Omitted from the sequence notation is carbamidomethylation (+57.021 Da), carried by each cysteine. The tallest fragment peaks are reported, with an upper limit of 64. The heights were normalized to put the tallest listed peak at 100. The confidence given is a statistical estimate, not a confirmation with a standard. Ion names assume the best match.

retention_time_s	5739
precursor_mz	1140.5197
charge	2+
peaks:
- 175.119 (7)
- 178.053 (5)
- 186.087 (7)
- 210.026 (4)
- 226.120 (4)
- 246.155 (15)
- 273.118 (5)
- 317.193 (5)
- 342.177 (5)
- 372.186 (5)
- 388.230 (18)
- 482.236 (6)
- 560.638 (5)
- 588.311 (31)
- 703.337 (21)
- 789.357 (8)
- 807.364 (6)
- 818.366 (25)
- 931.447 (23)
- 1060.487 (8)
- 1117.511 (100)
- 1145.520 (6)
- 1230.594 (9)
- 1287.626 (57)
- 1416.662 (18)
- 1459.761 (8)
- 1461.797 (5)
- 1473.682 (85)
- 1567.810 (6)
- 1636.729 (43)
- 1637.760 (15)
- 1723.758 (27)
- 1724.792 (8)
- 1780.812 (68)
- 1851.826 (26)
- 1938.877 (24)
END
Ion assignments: 175.12 (y1), 246.16 (y2), 317.19 (y3), 388.23 (y4), 588.31 (y6), 703.34 (y7), 818.37 (y8), 931.45 (y9), 1060.49 (y10), 1117.51 (y11), 1230.59 (y12), 1287.63 (y13), 1416.66 (y14), 1473.68 (y15), 1636.73 (y16), 1723.76 (y17), 1780.81 (y18), 1851.83 (y19), 1938.88 (y20), 342.18 (b4), 807.36 (b9), 482.24 (b6-H2O), 789.36 (b9-H2O), 1145.52 (b13-H2O), 186.09 (internal GQ), 273.12 (internal GQS), 372.19 (internal VGQS)
Peptide call: GVGQSAGSYGEGIGEIDDAEAAAR (99%)
Molecular formula: C93H146N28O39
Mass error: -2.3 ppm
Matched intensity: 92%
Bond coverage: 19 of 23
Species: Pseudomonas aeruginosa

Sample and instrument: Taxon: Pseudomonas aeruginosa PAO1. The sample: strain: PAO1; material: cell lysate; medium: iron-starvation medium. The digestion used trypsin. Instrument for these spectra: Q Exactive.